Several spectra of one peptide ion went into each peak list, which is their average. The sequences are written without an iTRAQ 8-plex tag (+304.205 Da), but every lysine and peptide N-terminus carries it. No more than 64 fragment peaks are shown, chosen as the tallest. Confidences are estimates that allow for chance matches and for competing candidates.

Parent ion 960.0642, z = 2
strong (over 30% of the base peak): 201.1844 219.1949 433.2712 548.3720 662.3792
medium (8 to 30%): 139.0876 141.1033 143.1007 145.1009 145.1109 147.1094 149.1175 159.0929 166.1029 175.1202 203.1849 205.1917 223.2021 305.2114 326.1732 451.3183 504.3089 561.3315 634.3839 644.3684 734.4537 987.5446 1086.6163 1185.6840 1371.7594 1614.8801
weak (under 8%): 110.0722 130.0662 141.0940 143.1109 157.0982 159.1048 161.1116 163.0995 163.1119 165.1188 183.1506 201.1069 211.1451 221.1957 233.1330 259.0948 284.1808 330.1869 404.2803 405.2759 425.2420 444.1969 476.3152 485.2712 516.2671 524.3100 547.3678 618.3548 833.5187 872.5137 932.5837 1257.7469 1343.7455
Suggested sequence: QAGTPIDVVWPK, probability 0.99
Modifications: only the fixed ones
Chemical formula: C75[13C]14H143N21[15N]2O23
Taxon: Escherichia coli
Residues the ladder does not order: P5-I6
What each peak is: 548.37 = y2 | 433.27 = b1 | 662.38 = b4 | 987.54 = b7 | 1185.68 = b9 | 451.32 = y1 | 159.09 = immonium W | 734.45 = y3 | 305.21 = cleaved tag | 1086.62 = b8 | 504.31 = b2 | 561.33 = b3 | 326.17 = PID internal | 644.37 = b4-H2O | 634.38 = a4 | 1371.76 = b10 | 405.28 = a1 | 425.24 = PIDV internal | 872.51 = b6 | 1257.75 = y8 | 833.52 = y4 | 524.31 = y6++ | 932.58 = y5 | 476.32 = a2 | 183.15 = PI-CO internal | 211.15 = PI internal

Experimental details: Source species: Escherichia coli. The method of fragmentation was HCD.